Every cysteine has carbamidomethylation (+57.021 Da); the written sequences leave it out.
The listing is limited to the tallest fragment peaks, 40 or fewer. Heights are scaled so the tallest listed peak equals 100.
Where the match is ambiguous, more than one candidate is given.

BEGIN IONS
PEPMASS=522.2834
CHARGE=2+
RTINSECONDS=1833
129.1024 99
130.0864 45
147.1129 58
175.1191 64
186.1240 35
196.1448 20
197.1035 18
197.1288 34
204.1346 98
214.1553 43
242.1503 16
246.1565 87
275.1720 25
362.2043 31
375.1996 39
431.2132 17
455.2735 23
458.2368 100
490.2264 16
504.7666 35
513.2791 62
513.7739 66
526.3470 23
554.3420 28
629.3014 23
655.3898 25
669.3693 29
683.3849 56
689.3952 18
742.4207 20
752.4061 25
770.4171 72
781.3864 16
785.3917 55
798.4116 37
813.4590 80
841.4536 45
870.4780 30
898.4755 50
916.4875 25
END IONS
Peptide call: QIGVRDEAR, 99%
Calculated monoisotopic mass: 1042.5520 Da; Precursor mass error: +0.3 ppm; Explained intensity: 39%; Cleavages seen: 5 of 8; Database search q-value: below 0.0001; From protein: PSP1 C-terminal domain protein (yaaT, D5REE9); Protein's organism: Fusobacterium nucleatum
Matched peaks: y1 (175.1191), y2 (246.1565), y3 (375.1996), y4 (490.2264), b2 (242.1503), b5 (554.3420), b6 (669.3693), b7 (798.4116), y5-NH3 (629.3014), y7-NH3 (785.3917), y8-NH3 (898.4755), b7-NH3 (781.3864), a2 (214.1553), a5 (526.3470), prec-H2O(2+) (513.2791), prec-NH3(2+) (513.7739)
Another precursor seems to contribute: GRLQVESAGK (2+), giving y1 (147.1129), y2 (204.1346), y3 (275.1720), y4 (362.2043), b4 (455.2735), b6 (683.3849), b7 (770.4171), b8 (841.4536)

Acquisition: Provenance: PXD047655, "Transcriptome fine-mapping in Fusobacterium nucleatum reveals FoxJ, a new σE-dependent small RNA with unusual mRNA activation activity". The sample material stems from Fusobacterium nucleatum subsp. nucleatum ATCC 23726. Sample details: strain: ATCC 23726; material: cells; genome: NZ_CP028109.1. Cleavage enzyme: trypsin. Instrument: Orbitrap Fusion, HCD.